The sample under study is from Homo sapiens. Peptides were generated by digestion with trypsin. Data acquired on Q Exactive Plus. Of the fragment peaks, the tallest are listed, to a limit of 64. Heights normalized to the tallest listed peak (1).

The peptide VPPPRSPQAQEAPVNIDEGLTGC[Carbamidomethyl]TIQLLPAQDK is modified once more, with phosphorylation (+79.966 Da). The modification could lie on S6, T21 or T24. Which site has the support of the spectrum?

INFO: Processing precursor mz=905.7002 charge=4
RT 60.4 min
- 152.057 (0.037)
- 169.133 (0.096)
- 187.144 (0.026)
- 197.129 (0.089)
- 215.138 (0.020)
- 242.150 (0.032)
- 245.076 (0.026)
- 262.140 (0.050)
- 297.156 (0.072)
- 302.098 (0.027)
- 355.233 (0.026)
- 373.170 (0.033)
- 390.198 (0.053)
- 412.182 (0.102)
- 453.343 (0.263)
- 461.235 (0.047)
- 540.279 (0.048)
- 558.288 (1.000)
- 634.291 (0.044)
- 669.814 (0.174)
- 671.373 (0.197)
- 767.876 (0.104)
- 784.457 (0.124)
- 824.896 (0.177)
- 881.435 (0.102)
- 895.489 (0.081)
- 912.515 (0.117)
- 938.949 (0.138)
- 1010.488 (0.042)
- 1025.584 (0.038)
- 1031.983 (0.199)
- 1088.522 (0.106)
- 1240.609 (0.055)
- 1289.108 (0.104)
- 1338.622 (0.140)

site: S6 | peptide: VPPPRS[Phospho]PQAQEAPVNIDEGLTGC[Carbamidomethyl]TIQLLPAQDK. A fit to b12(2+) at 669.814, b15(2+) at 824.896 and b19(2+) at 1031.983 is obtained with S6 and not with T21. Take b12(2+) at 669.814, b15(2+) at 824.896 and b19(2+) at 1031.983: this evidence fits S6 and not T24.

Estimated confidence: 0.99
Fragment ions: y2 262.140, y3 390.198, y4 461.235, y5 558.288, y6 671.373, y7 784.457, y8 912.515, b2 197.129, b9 1010.488, b11(2+) 634.291, b12 1338.622, b12(2+) 669.814, b14(2+) 767.876, b15(2+) 824.896, b16(2+) 881.435, b17(2+) 938.949, b19(2+) 1031.983, b20(2+) 1088.522, y3-NH3 373.170, y5-H2O 540.279, y8-NH3 895.489, a2 169.133, int(LT-CO) 187.144, int(LT) 215.138, int(IQ) 242.150, int(DE) 245.076, int(PQA) 297.156, int(DEG) 302.098, int(IQL) 355.233, int(PAQD) 412.182